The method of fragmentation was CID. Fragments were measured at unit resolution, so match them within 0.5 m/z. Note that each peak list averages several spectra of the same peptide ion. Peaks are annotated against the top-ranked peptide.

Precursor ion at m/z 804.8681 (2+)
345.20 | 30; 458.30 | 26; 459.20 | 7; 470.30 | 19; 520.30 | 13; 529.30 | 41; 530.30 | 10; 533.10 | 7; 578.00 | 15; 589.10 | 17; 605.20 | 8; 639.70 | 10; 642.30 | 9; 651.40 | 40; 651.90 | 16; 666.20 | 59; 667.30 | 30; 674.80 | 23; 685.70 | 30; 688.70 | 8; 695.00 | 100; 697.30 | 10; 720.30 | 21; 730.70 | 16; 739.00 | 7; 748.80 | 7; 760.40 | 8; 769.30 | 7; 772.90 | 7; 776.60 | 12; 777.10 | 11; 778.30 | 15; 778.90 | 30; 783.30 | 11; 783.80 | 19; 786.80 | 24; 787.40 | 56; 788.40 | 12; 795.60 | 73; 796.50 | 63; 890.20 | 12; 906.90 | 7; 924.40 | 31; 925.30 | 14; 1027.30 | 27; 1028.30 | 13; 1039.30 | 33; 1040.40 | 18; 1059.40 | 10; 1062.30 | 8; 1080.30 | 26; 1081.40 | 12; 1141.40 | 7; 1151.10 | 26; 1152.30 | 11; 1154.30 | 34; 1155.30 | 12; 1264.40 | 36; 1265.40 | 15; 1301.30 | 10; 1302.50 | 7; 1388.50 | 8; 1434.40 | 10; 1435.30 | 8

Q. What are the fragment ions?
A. y12++ 695.00, y6+ 666.20, y5+ 529.30, y11++ 651.40, b11+ 1264.40, y10+ 1154.30, y9+ 1039.30, y8+ 924.40, y6+ isotope 667.30, y3+ 345.20, b9+ 1080.30, y4+ 458.30, y9+ isotope 1040.40, b11+ isotope 1265.40, y10++ 578.00, y7-NH3+ 778.30, y9++ 520.30, y13++ 776.60, y10+ isotope 1155.30, b9+ isotope 1081.40, y5+ isotope 530.30, b13+ 1434.40, y11+ 1301.30, y12+ 1388.50, b9-H2O+ 1062.30, b13+ isotope 1435.30, y4+ isotope 459.20, y11+ isotope 1302.50

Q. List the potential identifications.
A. GYSFDDEEHALGLR - very strong

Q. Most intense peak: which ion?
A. That peak, m/z 695.00, is y12++: the last 12 residues (SFDDEEHALGLR), charge 2+.

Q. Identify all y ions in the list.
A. y3, y4, y5, y6, y8, y9, y10, y11, y12 and y13.

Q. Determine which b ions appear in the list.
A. b9, b11 and b13.